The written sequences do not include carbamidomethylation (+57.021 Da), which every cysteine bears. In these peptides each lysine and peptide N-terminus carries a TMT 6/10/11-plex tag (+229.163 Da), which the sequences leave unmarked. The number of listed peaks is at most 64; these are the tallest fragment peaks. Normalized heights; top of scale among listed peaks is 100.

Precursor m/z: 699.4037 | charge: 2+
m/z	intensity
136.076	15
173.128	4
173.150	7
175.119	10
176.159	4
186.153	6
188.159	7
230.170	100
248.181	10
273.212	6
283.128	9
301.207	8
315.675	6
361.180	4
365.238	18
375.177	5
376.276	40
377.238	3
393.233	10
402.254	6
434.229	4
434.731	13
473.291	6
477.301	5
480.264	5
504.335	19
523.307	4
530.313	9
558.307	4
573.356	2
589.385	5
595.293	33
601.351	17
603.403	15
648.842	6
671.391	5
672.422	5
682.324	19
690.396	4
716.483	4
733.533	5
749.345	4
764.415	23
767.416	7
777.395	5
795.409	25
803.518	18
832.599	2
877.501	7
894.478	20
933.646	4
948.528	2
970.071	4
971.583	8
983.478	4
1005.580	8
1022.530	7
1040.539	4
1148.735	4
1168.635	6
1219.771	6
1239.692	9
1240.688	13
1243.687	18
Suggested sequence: YSDSLVQK (confidence 99%)
Modified residues: only the fixed ones
Molecular formula: C57[13C]8H106N12[15N]2O19
Intensity explained: 55%
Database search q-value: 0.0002
Protein match: DNA mismatch repair protein Msh6 (MSH6, P52701)
Location: 469-476
Species: Homo sapiens
Observed mass: 1396.793 Da
Residues the ladder does not order: none
Assignments:
136.076	15	imm(Y)
173.128	4	n/a
173.150	7	n/a
175.119	10	n/a
176.159	4	n/a
186.153	6	n/a
188.159	7	n/a
230.170	100	cleaved tag
248.181	10	n/a
273.212	6	n/a
283.128	9	n/a
301.207	8	n/a
315.675	6	n/a
361.180	4	n/a
365.238	18	a1
375.177	5	n/a
376.276	40	y1
377.238	3	n/a
393.233	10	b1
402.254	6	n/a
434.229	4	n/a
434.731	13	n/a
473.291	6	n/a
477.301	5	n/a
480.264	5	b2
504.335	19	y2
523.307	4	n/a
530.313	9	n/a
558.307	4	n/a
573.356	2	n/a
589.385	5	n/a
595.293	33	b3
601.351	17	n/a
603.403	15	y3
648.842	6	n/a
671.391	5	n/a
672.422	5	n/a
682.324	19	b4
690.396	4	p-18(2+)
716.483	4	y4
733.533	5	n/a
749.345	4	n/a
764.415	23	n/a
767.416	7	a5
777.395	5	b5-18
795.409	25	b5
803.518	18	y5
832.599	2	n/a
877.501	7	n/a
894.478	20	b6
933.646	4	n/a
948.528	2	n/a
970.071	4	n/a
971.583	8	n/a
983.478	4	n/a
1005.580	8	y7
1022.530	7	b7
1040.539	4	n/a
1148.735	4	n/a
1168.635	6	n/a
1219.771	6	n/a
1239.692	9	n/a
1240.688	13	n/a
1243.687	18	n/a

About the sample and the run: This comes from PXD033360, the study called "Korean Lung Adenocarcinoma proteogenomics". This sample is of Homo sapiens origin. Experimental condition: material: lung tissue; clinical group: never-smoker lung adenocarcinoma without EGFR or ALK alteration; extract: tryptic peptides, high-pH reversed-phase fraction, global proteome; fraction: 21. Digestion of the proteins employed trypsin. Data were collected with HCD fragmentation on Q Exactive.